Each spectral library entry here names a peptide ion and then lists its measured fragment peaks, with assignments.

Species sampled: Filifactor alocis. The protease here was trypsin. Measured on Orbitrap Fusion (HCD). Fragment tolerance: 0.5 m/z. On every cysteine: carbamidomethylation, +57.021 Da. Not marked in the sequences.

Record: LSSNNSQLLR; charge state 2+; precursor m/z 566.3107
158.13 17
171.16 12
173.09 39 a2
174.15 13
175.04 62 y1
183.04 20 b2-H2O
185.05 29
189.18 13
199.20 12
201.14 36 b2
203.08 12
212.95 24
234.55 14
246.14 17
270.15 19 y2-H2O or b3-H2O
276.06 13
288.17 28 y2 or b3
310.18 13
316.03 12
369.32 13
389.24 13
401.24 28 y3
414.19 12
422.99 12
424.24 12
436.51 15
440.91 27
443.74 16
447.23 18
449.30 18
451.95 12
459.47 20
466.23 16 y8++
468.98 14
471.71 13
474.73 16
490.81 17
491.86 12
498.27 14 b5-H2O
512.31 13 y4-NH3
528.73 15
529.42 16 y4
533.61 52
534.37 30
539.20 46
592.41 14
616.29 42 y5
617.37 16 y5 iso1
650.11 16
660.36 14
668.31 47
696.02 15
730.26 34 y6
755.28 100
774.23 11
827.42 18 y7-NH3 or b8-NH3
844.44 38 y7
902.39 46
914.28 17
931.43 82 y8
932.43 42 y8 iso1
941.46 14
1018.48 79 y9
1019.54 20 y9 iso1
Estimated confidence: firm

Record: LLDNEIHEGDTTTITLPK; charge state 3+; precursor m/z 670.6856
147.12 8 y1
199.10 87 a2
200.09 13
226.11 11 y2-H2O
227.19 27 b2
244.09 51 y2
245.08 8
357.05 10 y3
359.07 19
457.30 11
458.30 11 y4
472.34 7
503.42 8
518.57 8
520.35 9
537.87 17
545.12 19
550.30 8
566.20 9
578.24 9
584.53 8
597.69 52
601.63 17
603.10 16
608.76 12
613.07 8
614.48 7
617.30 10
624.39 19
638.22 9
640.05 8
645.96 9
656.98 22 y12++
657.94 15
659.86 9
661.59 10
662.87 8
679.53 14
681.94 7
685.59 14
691.15 7
714.28 10
738.31 8
772.89 10
775.01 8
778.26 7 y14++
824.27 15
872.22 7
883.96 11 b16++
892.54 100 y16++
893.43 32
910.15 14
913.64 9
923.59 7 b17-H2O++
948.78 19
949.41 30 y17++
1022.05 8
1046.36 20 y10
1175.50 11 y11
1312.52 26 y12
1313.59 13 y12 iso1
1409.56 12
1439.24 12
1522.49 9
Estimated confidence: firm

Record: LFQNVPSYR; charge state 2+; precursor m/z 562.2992
147.19 6
175.13 9 y1
180.27 12
183.00 5
233.17 55 a2
234.11 10
243.02 9 b2-H2O
245.02 5
246.07 8
261.06 9 b2
261.98 19
265.96 6
270.33 5
274.06 8
275.06 5
276.21 7
290.12 5
315.03 5
327.26 6
338.25 5 y2
342.15 11
370.41 6
371.21 8 b3-H2O
390.38 10
396.44 7
423.28 44 y7-H2O++
424.15 13
425.09 7
438.80 7
443.31 9
455.22 6
458.37 7
461.26 6
483.99 7
486.13 5 b4-NH3
503.19 7 b4
504.16 6
505.42 12
506.33 9
508.55 6
522.19 100 y4
523.13 53
524.12 8
574.21 9 a5
591.35 5
611.20 5
621.29 26 y5
622.22 7 y5 iso1
631.35 5
701.17 5
716.51 5
717.27 5 y6-H2O
732.47 6
735.28 55 y6
736.41 33 y6 iso1
737.30 10
738.25 8
760.34 5
846.31 11 y7-NH3
847.28 8
863.31 60 y7
864.35 50
911.33 6
1010.45 7 y8
Estimated confidence: firm

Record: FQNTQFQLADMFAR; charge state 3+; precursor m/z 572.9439
165.08 15
175.15 6 y1
185.06 6
187.08 7
215.91 5
246.07 10 y2
247.03 5
259.10 7 b2-NH3
276.03 42 b2
277.03 6
300.37 5
310.03 5
324.94 5
327.07 5
330.59 7
344.06 13
352.34 7
353.09 5
361.28 8
375.14 6 y3-H2O
376.25 8
383.71 11 b6++
384.37 5
390.24 8 b3
392.19 8
393.15 28 y3
394.08 6 y3 iso1
430.19 8
431.12 5
447.35 6
467.15 16 y8-H2O++
473.06 9 b4-H2O
491.12 23 b4
507.37 5
508.18 11
524.22 54 y4
525.06 16 y4 iso1
584.21 5
601.33 8
602.13 22 b5-NH3
603.34 6
619.18 41 b5
620.18 13 b5 iso1
639.26 64 y5
640.21 25 y5 iso1
641.24 7
710.31 100 y6
711.29 27 y6 iso1
712.37 10
731.30 5
732.30 5
749.28 12 b6-NH3
766.24 10 b6
823.33 69 y7
824.31 28 y7 iso1
877.36 13
878.46 7
894.28 8 b7
934.39 10 y8-NH3
935.32 6 y8-NH3 iso1
951.43 14 y8
952.41 5 y8 iso1
1098.49 6 y9
1099.30 6 y9 iso1
Estimated confidence: firm